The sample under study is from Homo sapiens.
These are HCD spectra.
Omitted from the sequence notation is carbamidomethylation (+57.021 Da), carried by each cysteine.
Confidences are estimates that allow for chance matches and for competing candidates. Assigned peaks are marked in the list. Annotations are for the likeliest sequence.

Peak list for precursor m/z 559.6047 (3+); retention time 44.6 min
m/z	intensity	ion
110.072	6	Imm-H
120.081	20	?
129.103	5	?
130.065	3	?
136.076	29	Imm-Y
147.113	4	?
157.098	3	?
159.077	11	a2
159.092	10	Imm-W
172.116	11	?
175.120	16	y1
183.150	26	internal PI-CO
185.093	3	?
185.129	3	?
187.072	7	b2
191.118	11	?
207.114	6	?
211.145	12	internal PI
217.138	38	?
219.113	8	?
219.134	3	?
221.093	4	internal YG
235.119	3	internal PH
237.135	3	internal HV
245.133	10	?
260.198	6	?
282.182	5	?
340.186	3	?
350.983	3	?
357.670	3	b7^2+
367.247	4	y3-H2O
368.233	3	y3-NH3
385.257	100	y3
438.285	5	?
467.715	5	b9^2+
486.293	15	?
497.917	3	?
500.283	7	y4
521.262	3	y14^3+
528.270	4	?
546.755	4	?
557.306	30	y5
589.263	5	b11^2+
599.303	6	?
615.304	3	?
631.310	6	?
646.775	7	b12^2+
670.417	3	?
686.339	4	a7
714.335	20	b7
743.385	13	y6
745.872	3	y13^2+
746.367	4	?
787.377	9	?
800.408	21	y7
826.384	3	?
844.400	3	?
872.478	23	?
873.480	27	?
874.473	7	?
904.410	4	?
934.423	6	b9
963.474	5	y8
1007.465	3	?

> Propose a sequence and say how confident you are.
DAGPHVHYGWGDPIR 99%